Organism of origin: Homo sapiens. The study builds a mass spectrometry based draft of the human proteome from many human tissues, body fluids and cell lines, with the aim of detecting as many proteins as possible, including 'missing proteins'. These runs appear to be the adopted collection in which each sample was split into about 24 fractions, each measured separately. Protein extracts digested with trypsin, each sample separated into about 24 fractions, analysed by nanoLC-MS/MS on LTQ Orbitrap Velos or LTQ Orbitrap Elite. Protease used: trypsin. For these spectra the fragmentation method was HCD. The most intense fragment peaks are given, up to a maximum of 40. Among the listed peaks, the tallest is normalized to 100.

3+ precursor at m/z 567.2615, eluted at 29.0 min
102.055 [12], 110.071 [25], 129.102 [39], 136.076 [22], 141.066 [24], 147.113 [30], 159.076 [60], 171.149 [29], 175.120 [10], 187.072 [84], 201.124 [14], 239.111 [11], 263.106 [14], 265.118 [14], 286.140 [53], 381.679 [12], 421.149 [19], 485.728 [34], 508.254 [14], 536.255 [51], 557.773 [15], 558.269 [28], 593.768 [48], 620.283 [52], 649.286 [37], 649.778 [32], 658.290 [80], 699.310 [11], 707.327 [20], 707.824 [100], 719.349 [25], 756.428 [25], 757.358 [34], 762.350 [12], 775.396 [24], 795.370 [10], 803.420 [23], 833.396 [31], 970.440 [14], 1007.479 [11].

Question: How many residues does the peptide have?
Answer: The peptide is 17 residues long.

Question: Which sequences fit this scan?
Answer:
1) GEVVEN[+0.9840]THNVGAGGC[+57.0215]AK: high, 99%

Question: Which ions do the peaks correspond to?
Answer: immonium E (102.055) | immonium H (110.071) | y1-H2O (129.102) | y1 (147.113) | a2 (159.076) | b2 (187.072) | y2-NH3 (201.124) | b3 (286.140) | y10^2+ (485.728) | y11^2+ (536.255) | y12^2+ (593.768) | y7 (620.283) | y13-H2O^2+ (649.286) | y13-NH3^2+ (649.778) | y13^2+ (658.290) | y14-NH3^2+ (699.310) | y14^2+ (707.824) | y8 (719.349) | y15^2+ (757.358) | y9 (833.396)

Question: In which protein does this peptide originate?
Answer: Gastrokine-2 (GKN2, Q86XP6), residues 151 to 167.

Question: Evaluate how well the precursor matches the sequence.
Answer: The calculated value is m/z 567.2617, and the resulting error is -0.3 ppm.

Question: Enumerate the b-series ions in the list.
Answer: b2 and b3.

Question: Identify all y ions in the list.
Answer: y1, y7, y8, y9, y10, y11, y12, y13, y14 and y15.